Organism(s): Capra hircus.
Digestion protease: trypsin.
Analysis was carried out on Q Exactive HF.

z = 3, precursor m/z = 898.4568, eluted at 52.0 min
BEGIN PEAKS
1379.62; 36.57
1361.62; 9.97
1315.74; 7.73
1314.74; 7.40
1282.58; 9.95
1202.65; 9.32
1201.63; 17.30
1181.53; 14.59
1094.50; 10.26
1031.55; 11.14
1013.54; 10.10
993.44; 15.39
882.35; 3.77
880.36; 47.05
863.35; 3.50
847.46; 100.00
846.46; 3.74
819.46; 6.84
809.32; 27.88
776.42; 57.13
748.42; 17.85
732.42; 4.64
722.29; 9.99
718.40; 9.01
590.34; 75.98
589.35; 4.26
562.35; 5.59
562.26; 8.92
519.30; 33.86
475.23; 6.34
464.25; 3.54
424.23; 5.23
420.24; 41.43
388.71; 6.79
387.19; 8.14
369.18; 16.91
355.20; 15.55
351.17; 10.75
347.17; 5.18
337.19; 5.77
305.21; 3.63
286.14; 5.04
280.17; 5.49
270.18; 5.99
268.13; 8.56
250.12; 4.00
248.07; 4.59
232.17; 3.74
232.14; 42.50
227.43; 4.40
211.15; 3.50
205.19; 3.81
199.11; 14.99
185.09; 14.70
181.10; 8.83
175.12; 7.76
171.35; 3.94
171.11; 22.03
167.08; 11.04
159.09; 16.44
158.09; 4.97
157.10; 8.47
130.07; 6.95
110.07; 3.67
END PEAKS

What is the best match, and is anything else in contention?
(+304.21)-DVAWAPSIGLPTSTIASC(+57.02)SQDGR [very strong, 99%]

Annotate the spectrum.
* 157.10 = int. PS-CO
* 158.09 = y1-NH3+
* 159.09 = Imm-W
* 167.08 = int. PS-H2O
* 171.11 = int. VA
* 175.12 = y1+
* 181.10 = int. PT-H2O
* 185.09 = int. PS
* 199.11 = int. PT
* 211.15 = int. LP
* 232.14 = y2+
* 248.07 = int. SC(+57.02)
* 268.13 = int. PTS-H2O
* 286.14 = int. PTS
* 347.17 = y3+
* 355.20 = int. PSIG
* 387.19 = int. PTST
* 420.24 = b1+
* 475.23 = y4+
* 519.30 = b2+
* 562.26 = y5+
* 562.35 = a3+
* 590.34 = b3+
* 722.29 = y6+
* 748.42 = a4+
* 776.42 = b4+
* 809.32 = y7+
* 819.46 = a5+
* 847.46 = b5+
* 863.35 = y8-NH3+
* 880.36 = y8+
* 993.44 = y9+
* 1013.54 = b7-H2O+
* 1031.55 = b7+
* 1094.50 = y10+
* 1181.53 = y11+
* 1201.63 = b9+
* 1282.58 = y12+
* 1314.74 = b10+
* 1315.74 = b10+ 13C
* 1361.62 = y13-H2O+
* 1379.62 = y13+